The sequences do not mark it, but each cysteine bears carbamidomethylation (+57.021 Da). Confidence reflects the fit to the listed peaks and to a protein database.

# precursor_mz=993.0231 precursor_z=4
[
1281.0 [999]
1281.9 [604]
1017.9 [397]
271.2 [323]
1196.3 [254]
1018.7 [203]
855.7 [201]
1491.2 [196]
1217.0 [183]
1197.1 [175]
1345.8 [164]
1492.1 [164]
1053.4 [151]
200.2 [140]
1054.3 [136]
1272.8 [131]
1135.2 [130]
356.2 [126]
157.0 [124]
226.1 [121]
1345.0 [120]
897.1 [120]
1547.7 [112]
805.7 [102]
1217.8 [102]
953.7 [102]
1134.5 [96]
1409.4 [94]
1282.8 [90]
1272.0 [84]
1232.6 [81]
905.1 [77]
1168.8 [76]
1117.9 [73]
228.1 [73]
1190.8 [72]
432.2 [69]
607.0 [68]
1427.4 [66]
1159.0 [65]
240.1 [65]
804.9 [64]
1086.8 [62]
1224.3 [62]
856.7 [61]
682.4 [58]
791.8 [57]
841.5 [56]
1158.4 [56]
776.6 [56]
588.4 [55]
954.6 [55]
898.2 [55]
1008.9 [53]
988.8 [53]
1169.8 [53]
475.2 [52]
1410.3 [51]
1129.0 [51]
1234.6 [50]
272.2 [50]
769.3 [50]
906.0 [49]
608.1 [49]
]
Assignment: GVNIGGAGSYIYEKPQTEAPQVTGPIEVPVVRTEERK (high, 99%)
Mods: none
Precursor error: -0.3 ppm
Share of listed intensity explained: 48%
Bond coverage: 17 of 36
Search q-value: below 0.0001
Protein match: Cysteine-rich protein 2 (Crip2, Q9DCT8)
Location: 66-102
Precursor neutral mass: 3968.063 Da
Fragment assignments:
157.0,b2
271.2,b3
356.2,a4
432.2,y3
607.0,y10++
776.6,y13++
855.7,y15++
897.1,y24+++
905.1,y16++
1017.9,y18++
1053.4,y19++
1117.9,y20++
1134.5,y30+++ or b12-H2O
1196.3,y33+++
1232.6,y22++
1272.0,y35+++ or y23-H2O++
1281.0,y23++
1345.0,y24++
1409.4,y25++
1491.2,y26++
1547.7,y27++

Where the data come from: The sample was obtained from Mus musculus. Digestion: trypsin. Fragment m/z values are accurate only to about 0.5.